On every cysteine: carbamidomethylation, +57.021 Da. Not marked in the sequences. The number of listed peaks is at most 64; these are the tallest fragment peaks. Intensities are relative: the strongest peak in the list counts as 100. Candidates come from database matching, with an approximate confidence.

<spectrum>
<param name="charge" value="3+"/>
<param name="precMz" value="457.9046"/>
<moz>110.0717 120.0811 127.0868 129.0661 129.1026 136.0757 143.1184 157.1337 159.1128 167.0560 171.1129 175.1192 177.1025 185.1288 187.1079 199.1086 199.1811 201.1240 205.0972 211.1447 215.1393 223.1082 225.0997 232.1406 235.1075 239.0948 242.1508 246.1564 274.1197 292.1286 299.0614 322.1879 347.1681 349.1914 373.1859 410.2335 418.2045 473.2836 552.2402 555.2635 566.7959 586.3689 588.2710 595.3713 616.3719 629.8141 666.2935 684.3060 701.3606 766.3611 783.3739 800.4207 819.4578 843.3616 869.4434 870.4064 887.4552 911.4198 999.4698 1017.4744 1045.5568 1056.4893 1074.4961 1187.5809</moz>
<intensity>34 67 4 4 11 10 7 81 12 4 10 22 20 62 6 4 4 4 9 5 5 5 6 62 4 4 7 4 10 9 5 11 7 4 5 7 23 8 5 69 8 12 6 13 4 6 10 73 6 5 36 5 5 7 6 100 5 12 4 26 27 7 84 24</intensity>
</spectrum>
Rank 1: LALGFSVEHADGR (confident)
Elemental formula: C60H94N18O19
Theoretical neutral mass: 1370.6943 Da
Mass error: -1.7 ppm
Bonds covered: 12 of 12
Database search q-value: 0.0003
Measured neutral mass: 1370.692 Da
Marked peaks: 175.1192 y1; 232.1406 y2; 347.1681 y3; 418.2045 y4; 555.2635 y5; 684.3060 y6; 783.3739 y7; 870.4064 y8; 1017.4744 y9; 1074.4961 y10; 1187.5809 y11; 629.8141 y12++; 185.1288 b2; 666.2935 y6-H2O; 999.4698 y9-H2O; 1056.4893 y10-H2O; 157.1337 a2; 143.1184 int. LG-CO; 159.1128 int. SV-CO; 171.1129 int. LG; 177.1025 int. GF-CO; 187.1079 int. SV; 205.0972 int. GF; 235.1075 int. FS; 242.1508 int. ALG; 274.1197 int. GFS-H2O; 292.1286 int. GFS; 110.0717 imm. H; 120.0811 imm. F

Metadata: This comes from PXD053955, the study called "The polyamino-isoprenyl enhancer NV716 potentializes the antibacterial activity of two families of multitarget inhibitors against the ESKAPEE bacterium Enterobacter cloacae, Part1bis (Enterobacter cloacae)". Sample from Enterobacter cloacae. Sample details: strain: ATCC 23355; material: cell lysate; extract: streptavidin enrichment of click-labelled proteins. Protease: trypsin. Instrument | Q Exactive Plus. Fragment peaks have been charge-reduced to 1+ wherever their charge could be determined.